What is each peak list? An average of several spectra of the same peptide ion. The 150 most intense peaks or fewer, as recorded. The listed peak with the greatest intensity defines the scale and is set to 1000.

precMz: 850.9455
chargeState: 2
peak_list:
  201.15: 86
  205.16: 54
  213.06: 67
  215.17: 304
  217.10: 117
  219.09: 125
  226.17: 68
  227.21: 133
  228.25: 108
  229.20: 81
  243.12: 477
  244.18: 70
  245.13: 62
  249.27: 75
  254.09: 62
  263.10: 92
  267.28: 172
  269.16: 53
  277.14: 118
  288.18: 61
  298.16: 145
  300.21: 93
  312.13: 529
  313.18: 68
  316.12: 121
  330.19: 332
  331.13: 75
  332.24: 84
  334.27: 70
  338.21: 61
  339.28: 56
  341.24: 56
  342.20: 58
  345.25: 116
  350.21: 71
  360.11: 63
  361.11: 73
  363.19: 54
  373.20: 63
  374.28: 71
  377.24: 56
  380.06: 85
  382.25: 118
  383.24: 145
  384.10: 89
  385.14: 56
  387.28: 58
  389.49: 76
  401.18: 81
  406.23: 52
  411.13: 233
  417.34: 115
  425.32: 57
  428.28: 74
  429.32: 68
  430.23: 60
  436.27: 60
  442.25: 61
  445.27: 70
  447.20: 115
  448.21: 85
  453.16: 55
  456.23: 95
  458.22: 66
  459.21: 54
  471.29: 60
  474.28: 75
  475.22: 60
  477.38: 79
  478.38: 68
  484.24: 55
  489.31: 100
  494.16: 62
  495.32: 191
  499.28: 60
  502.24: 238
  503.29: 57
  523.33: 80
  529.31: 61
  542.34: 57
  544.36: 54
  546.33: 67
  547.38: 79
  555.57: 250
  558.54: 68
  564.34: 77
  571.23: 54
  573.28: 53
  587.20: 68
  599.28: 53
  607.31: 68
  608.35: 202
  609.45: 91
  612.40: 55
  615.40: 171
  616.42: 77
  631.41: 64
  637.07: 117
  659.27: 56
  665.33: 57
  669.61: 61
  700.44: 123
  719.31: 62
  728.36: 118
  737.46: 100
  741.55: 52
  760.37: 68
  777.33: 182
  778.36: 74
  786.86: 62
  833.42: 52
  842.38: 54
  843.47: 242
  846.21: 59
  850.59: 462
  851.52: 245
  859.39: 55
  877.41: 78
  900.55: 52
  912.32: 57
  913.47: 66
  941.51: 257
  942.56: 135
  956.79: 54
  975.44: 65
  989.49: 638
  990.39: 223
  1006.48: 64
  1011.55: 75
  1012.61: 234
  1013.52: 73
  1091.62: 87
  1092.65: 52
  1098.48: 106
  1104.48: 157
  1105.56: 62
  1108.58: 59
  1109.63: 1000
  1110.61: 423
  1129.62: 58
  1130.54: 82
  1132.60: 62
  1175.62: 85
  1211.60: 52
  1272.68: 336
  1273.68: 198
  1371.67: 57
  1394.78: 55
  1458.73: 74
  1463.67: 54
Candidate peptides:
1) LESVYPAGFEL[Label:13C(6)]LDGGK	99%
Mods: a heavy SILAC label on L11 | Formula: C72[13C]6H119N17O25 | Monoisotopic mass: 1699.8764 Da | Matched intensity: 33% | Backbone bonds with an ion: 9 of 15 | Protein: Phosphate acyltransferase (plsX, P27247) | Protein positions: 336-351 | Taxon: Escherichia coli
Peak annotations: 215.17 = a2; 243.12 = b2; 312.13 = b3-H2O; 330.19 = b3; 401.18 = a4; 489.31 = y5; 555.57 = y11(2+); 564.34 = a5; 608.35 = y6; 609.45 = y6 M+1; 637.07 = y12(2+); 737.46 = y7; 760.37 = b7; 941.51 = y9; 942.56 = y9 M+1; 1012.61 = y10; 1013.52 = y10 M+1; 1091.62 = y11-H2O; 1109.63 = y11; 1110.61 = y11 M+1; 1272.68 = y12; 1273.68 = y12 M+1; 1371.67 = y13; 1458.73 = y14

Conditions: Species sampled: Escherichia coli. The fragments were produced by HCD. Low-resolution MS/MS; allow 0.5 m/z on fragment masses.